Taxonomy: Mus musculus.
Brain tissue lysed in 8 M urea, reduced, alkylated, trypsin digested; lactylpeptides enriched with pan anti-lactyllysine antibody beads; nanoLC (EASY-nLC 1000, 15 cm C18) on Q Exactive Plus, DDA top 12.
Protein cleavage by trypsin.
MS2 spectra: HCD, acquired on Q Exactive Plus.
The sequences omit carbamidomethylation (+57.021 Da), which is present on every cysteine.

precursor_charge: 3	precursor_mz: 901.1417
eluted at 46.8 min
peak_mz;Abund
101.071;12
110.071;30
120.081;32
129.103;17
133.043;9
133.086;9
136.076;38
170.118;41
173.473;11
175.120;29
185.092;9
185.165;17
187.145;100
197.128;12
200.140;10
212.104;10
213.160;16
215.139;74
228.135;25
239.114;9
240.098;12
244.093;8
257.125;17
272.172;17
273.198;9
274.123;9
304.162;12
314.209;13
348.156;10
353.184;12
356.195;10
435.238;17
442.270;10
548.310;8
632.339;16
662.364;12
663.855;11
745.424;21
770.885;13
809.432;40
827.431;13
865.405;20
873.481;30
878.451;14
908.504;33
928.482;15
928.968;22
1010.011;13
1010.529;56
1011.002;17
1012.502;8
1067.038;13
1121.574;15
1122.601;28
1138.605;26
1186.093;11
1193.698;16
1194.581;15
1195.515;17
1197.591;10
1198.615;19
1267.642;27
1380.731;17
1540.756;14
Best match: TLVQQLYTTLCIEQHQLNK(hib)ER
Certainty: probable, 90%
Modified residues: hydroxyisobutyrylation on K19 | Molecular formula: C117H193N33O38S | Intensity explained: 58% | Bond coverage: 16 of 20 | Protein: Calcium uniporter protein, mitochondrial (Mcu, Q3UMR5) | Protein positions: 180-200 | Species: Mus musculus | Order not fixed by the main ion series: T1-L2, Q5-L6, N18-K19
Labelled peaks: {"101.07": "immonium Q", "110.07": "immonium H", "133.04": "immonium C(cam)", "136.08": "immonium Y", "175.12": "y1", "185.17": "internal-LV-CO", "187.15": "a2", "197.13": "b2-H2O", "200.14": "internal-VQ-CO", "213.16": "internal-LV", "215.14": "b2", "228.14": "internal-VQ", "257.13": "internal-QQ", "274.12": "internal-LC", "304.16": "y2", "314.21": "b3", "356.20": "internal-VQQ", "442.27": "b4", "632.34": "y4", "745.42": "y5", "770.89": "y11²⁺", "827.43": "y12²⁺", "873.48": "y6", "928.48": "y14²⁺", "1010.01": "y15²⁺", "1010.53": "y7", "1121.57": "y8-NH3", "1138.61": "y8", "1186.09": "y18-NH3²⁺", "1267.64": "y9", "1380.73": "y10", "1540.76": "y11"}